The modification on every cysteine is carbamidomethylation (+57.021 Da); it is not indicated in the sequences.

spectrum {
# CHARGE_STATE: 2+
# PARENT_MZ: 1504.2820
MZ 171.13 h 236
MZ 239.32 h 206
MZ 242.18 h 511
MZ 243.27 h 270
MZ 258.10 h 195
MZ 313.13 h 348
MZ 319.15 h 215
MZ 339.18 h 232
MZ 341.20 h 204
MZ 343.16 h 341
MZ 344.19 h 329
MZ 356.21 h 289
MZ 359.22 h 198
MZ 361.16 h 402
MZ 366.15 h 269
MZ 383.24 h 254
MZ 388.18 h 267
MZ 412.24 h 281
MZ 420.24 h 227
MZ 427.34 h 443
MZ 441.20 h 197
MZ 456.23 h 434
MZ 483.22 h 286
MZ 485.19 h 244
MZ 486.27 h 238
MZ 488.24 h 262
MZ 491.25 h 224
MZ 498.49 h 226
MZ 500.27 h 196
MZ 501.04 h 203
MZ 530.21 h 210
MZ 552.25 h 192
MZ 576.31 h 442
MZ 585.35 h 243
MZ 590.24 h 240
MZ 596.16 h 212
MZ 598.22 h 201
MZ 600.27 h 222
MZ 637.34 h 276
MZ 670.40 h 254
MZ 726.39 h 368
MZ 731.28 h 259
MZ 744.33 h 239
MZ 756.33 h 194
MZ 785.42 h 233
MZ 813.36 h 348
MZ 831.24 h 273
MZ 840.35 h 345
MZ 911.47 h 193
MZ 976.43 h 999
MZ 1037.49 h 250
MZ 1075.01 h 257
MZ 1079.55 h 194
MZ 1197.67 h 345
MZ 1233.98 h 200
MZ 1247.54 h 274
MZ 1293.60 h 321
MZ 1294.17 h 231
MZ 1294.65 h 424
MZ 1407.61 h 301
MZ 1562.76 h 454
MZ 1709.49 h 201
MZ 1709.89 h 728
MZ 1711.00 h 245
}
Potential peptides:
  GIAAAAFQTGTPVIFGVLTTDTMQQALER (high)
Precursor mass error: +0.3 ppm
Intensity explained: 34%
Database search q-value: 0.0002
Protein match: 6,7-dimethyl-8-ribityllumazine synthase (ribH, Q115U3)
Residues: 104-132
Species: Trichodesmium erythraeum
Neutral mass: 3006.549 Da
Identified fragments: 171.13: b2, 242.18: b3, 313.13: b4, 356.21: a5, 366.15: b5-H2O, 427.34: a6, 488.24: y4, 598.22: y5-H2O, 726.39: y6-H2O, 744.33: y6, 813.36: b9-H2O, 976.43: y8, 1293.60: y11, 1562.76: y14, 1709.89: y15, 1711.00: y15 13C

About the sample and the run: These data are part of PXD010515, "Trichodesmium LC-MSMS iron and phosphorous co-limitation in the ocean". The sample under study is from Trichodesmium erythraeum IMS101. Protease used: trypsin. Acquired on Orbitrap Fusion. The fragment scans are low resolution (about ±0.5 m/z).